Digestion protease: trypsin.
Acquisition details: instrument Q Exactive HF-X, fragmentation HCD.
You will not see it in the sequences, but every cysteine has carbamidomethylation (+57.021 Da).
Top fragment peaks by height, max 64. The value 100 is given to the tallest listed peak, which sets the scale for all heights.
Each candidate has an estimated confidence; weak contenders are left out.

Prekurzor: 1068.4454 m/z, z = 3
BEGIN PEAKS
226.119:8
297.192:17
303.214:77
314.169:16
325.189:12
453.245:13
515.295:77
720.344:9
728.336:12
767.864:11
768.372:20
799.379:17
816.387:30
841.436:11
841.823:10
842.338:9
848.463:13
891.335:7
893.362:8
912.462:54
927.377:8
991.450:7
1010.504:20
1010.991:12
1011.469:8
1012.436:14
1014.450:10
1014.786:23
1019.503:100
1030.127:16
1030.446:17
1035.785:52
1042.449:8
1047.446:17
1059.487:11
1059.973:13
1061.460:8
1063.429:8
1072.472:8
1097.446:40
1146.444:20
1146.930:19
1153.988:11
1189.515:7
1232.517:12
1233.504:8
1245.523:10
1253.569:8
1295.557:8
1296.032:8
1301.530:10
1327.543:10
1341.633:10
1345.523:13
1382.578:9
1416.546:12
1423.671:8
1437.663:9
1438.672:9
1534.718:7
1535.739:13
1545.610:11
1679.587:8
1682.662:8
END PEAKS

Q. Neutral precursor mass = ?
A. Neutral mass: 3202.314 Da; formula: (m/z − 1.00728) × 3.

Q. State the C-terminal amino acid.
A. Arginine (R).

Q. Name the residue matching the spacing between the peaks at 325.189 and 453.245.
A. Between the peaks lies a gap of 128.056, matching glutamine (Q), for which the residue mass is 128.059.

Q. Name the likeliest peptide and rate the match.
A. APGVQM[Oxidation]QAIPEDAVHEDS[Phospho]GDEDGEDPDKR, probability 99%

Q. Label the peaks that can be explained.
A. y_2 303.21; y_4 515.30; y_7 816.39; y_11 1232.52; y_20++ 1146.44; b_3 226.12; b_4 325.19; b_5 453.25; b_7 728.34; b_8 799.38; b_9 912.46; b_12 1253.57; b_14 1423.67; y_9-H2O 1042.45; y_12-H3PO4 1301.53; y_13-H3PO4 1416.55; y_14-H3PO4 1545.61; y_15-H3PO4 1682.66; y_15-H3PO4++ 841.82; y_20-H3PO4++ 1097.45; y_21-H3PO4++ 1153.99; y_22-H3PO4++ 1189.52; b_9-CH4SO 848.46; b_20-H2O++ 1063.43; b_25-H3PO4++ 1296.03; a_4 297.19; precursor-H3PO4+++ 1035.79

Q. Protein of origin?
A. Histone deacetylase 2 (HDAC2, Q92769), residues 377 to 405.

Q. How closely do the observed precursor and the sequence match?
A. The theoretical value, m/z 1068.4417, yields a relative error of +3.4 ppm.

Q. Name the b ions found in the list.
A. b3, b4, b5, b7, b8, b9, b12 and b14.